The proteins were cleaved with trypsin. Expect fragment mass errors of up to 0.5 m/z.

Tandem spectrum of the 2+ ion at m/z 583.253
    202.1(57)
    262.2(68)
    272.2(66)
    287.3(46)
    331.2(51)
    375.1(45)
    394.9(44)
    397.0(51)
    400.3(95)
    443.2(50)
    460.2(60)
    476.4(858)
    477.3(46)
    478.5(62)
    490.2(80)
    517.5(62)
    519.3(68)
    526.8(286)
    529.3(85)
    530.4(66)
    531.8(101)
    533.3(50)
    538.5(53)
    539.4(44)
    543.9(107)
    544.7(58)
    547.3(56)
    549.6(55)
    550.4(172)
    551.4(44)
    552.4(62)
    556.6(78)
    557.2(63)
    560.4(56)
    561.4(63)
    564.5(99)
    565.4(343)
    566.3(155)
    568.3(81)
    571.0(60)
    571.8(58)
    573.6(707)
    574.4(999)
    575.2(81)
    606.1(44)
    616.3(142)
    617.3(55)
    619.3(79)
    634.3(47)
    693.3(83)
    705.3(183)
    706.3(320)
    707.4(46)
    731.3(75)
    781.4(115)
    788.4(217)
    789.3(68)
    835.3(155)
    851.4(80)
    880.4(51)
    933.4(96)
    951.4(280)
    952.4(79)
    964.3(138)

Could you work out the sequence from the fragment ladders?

Precursor neutral mass is 1164.491 Da (m/z 583.253, charge state 2+).

y ladder, read from the C-terminal end, beginning with water plus a proton (19.018):
y2 262.2: +243.2 = maybe D + K/Q, or E + N, or G + W, or R + S; order not shown
y3 375.1: +112.9 = L/I
y4 490.2: +115.1 = D
y5 619.3: +129.1 = E
y6 706.3: +87.0 = S
y7 835.3: +129.0 = E
y8 964.3: +129.0 = E
Interval from the last y ion to the full peptide (MH+): 201.2 = maybe N + S; order not shown

We read the b series from the N-terminus, starting from a proton (1.007):
b2 202.1: +201.1 = maybe N + S; order not shown
b3 331.2: +129.1 = E
b4 460.2: +129.0 = E
b5 547.3: +87.1 = S

Combined: <gap 201.1>EESEDL<gap 243.2>. These steps give only the mass of each gap. Any L could be I.

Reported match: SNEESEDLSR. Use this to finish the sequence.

SN weighs 201.075, for the gap of 201.1.
SR weighs 243.133, for the gap of 243.2.
Peptide mass: 1164.489 Da (calculated).

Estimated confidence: near certain
Fragment assignments: 202.1 = b2, 262.2 = y2, 331.2 = b3, 375.1 = y3, 443.2 = b4-NH3, 460.2 = b4, 490.2 = y4, 547.3 = b5, 574.4 = p-H2O 2+, 619.3 = y5, 706.3 = y6, 707.4 = y6 13C, 835.3 = y7, 964.3 = y8